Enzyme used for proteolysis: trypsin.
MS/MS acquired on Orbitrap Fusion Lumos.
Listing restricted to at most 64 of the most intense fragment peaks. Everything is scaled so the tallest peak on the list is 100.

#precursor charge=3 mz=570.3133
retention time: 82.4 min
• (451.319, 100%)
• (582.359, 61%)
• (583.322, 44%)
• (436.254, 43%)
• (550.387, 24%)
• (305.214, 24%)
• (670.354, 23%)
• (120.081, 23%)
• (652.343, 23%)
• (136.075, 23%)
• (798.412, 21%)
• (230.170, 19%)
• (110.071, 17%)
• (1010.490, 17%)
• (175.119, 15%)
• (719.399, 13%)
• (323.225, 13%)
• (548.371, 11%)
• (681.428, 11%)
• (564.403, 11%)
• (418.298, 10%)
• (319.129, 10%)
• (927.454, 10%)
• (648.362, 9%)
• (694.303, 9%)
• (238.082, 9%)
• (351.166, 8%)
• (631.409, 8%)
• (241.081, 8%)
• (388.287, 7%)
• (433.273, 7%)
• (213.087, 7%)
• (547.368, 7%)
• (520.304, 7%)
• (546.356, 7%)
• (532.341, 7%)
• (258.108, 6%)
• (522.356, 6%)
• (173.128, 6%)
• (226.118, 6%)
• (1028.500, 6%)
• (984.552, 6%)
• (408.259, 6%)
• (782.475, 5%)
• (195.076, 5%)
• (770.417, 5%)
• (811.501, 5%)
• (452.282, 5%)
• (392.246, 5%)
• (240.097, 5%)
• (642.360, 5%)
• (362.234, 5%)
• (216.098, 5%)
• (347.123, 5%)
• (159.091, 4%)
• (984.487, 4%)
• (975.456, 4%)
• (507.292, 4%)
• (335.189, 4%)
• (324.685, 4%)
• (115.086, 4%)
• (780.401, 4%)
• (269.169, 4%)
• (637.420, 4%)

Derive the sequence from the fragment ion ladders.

The precursor m/z of 570.3133 at charge 3+ translates to a neutral mass of 1707.918 Da.

y ladder (C-terminus first), start = water + proton (19.018):
y1 451.319: +432.301 = K(+304.21)
y2 582.359: +131.040 = M
y3 681.428: +99.069 = V
y4 782.475: +101.047 = T
Last y ion to MH+: 926.45 = a gap of unknown composition

From the N-terminus, the b series, with one proton (1.007) as its origin:
b1 436.254: +435.247 = M with the terminal +304.21
b2 583.322: +147.068 = F
b3 670.354: +87.032 = S
b4 798.412: +128.058 = Q
b5 927.454: +129.042 = E
b6 1028.500: +101.046 = T
MH+ less water exceeds the last b ion by 662.41, corresponding to a gap of unknown composition

Assigned peptide [+304.2071]-MFSQETVMK[+304.2071], theoretical mass 1707.918 Da.

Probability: 0.99
Labelled peaks: 120.081 is Imm-F, 216.098 is int(SQ), 240.097 is int(QE-H2O), 258.108 is int(QE), 305.214 is tag ion, 408.259 is a1, 436.254 is b1, 451.319 is y1, 582.359 is y2, 583.322 is b2, 642.360 is a3, 652.343 is b3-H2O, 670.354 is b3, 681.428 is y3, 770.417 is a4, 780.401 is b4-H2O, 782.475 is y4, 798.412 is b4, 927.454 is b5, 1010.490 is b6-H2O, 1028.500 is b6